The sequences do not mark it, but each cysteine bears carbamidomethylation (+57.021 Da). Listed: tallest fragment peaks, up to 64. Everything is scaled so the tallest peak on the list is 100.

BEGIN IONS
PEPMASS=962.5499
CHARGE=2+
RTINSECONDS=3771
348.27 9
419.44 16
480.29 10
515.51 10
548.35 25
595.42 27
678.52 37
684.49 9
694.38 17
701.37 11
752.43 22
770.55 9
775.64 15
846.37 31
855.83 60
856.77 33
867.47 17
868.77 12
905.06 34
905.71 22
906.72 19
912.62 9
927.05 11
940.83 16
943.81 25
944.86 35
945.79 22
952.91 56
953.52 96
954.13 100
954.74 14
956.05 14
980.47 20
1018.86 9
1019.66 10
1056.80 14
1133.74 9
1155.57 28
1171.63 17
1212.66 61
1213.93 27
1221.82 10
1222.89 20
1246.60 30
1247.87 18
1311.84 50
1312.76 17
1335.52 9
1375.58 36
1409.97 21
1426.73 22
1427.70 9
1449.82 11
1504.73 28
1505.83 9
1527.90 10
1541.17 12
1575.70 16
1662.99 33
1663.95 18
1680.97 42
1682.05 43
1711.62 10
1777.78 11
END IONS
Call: TLGLLDVGHNLIYGTLPK (98%)
Molecular formula: C89H146N22O25
Calculated monoisotopic mass: 1923.0829 Da
Precursor error: +1.2 ppm
Share of listed intensity explained: 43%
Observed mass: 1923.085 Da
Peak identities:
480.29	b5-H2O+
515.51	y5+
595.42	b6-H2O+
678.52	y6+
684.49	a7+
694.38	b7-H2O+
770.55	y14++
855.83	y16++
953.52	prec-H2O++
1133.74	b11+
1155.57	y10+
1212.66	y11+
1246.60	b12+
1311.84	y12+
1312.76	y12+ iso1
1409.97	b13+
1426.73	y13+
1427.70	y13+ iso1
1449.82	b14-NH3+
1662.99	b16-H2O+
1680.97	b16+
1682.05	b16+ iso1

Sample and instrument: The sample: organism: Glycine max (soybean). The peptides come from proteins digested with trypsin. For these measurements the instrument was LTQ Orbitrap. Fragments were measured at unit resolution, so match them within 0.5 m/z.